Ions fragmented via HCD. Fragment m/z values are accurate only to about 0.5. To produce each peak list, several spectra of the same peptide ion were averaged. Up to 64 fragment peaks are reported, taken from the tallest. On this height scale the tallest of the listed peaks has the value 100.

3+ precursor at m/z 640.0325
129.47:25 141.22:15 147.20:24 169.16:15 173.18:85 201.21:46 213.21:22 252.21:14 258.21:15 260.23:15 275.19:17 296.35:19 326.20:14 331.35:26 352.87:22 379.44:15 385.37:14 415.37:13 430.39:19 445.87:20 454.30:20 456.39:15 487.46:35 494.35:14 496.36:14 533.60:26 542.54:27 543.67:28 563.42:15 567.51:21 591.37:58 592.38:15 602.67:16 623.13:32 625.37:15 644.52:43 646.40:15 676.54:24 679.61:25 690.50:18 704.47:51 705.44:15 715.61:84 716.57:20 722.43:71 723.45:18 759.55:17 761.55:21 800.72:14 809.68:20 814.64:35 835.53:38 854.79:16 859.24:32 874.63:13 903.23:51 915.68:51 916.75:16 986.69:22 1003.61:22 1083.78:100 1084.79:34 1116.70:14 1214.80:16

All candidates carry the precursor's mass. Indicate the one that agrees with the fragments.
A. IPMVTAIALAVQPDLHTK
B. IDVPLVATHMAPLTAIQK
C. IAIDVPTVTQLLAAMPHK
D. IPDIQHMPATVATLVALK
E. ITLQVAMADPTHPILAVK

IPDIQHMPATVATLVALK, listed as D.

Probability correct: 99%
Peak annotations:
- 147.20: y(1)+
- 260.23: y(2)+
- 331.35: y(3)+
- 430.39: y(4)+
- 644.52: y(6)+
- 715.61: y(7)+
- 814.64: y(8)+
- 915.68: y(9)+
- 986.69: y(10)+
- 1083.78: y(11)+
- 542.54: y(11)++
- 1214.80: y(12)+
- 676.54: y(13)++
- 854.79: y(16)++
- 903.23: y(17)++
- 326.20: b(3)+
- 567.51: b(5)+
- 704.47: b(6)+
- 352.87: b(6)++
- 835.53: b(7)+
- 1003.61: b(9)+
- 533.60: y(11)-H2O++
- 679.61: b(13)-H2O++
- 602.67: b(11)++ or y(17)+++
- 705.44: b(6)+ isotope
- 716.57: y(7)+ isotope
- 916.75: y(9)+ isotope
- 1084.79: y(11)+ isotope